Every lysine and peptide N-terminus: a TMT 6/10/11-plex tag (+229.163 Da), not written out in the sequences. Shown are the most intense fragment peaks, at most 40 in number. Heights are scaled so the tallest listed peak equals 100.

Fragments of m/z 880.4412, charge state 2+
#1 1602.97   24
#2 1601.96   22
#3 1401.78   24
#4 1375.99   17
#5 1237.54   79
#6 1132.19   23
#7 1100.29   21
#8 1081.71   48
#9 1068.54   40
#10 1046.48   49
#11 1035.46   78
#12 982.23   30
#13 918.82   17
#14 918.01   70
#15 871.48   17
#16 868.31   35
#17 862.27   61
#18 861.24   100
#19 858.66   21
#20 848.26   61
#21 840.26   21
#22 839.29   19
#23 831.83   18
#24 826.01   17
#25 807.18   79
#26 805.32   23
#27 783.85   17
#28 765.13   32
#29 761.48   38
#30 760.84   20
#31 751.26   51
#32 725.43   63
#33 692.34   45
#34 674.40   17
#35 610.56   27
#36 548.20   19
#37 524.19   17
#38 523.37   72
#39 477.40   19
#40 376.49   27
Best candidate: EFADN[+0.9840]LDSDFK, 0.99
Modifications: deamidation on N5
Chemical formula: C73[13C]8H120N14[15N]2O27
Theoretical neutral mass: 1758.8718 Da
Mass error: -2.2 ppm
Matched intensity: 33%
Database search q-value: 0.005
Marked peaks: y6++ 477.40 | y2 523.37 | y2 isotope 524.19 | b4-H2O 674.40 | b4 692.34 | y4 725.43 | y5 840.26 | p-H2O++ 871.48 | b7 1035.46 | y7 1068.54 | b9 1237.54 | y10 1401.78

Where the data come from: For digestion, trypsin was used. The fragmentation method was CID, and the measurements were made on Orbitrap Fusion Lumos. Fragments were measured at unit resolution, so match them within 0.5 m/z.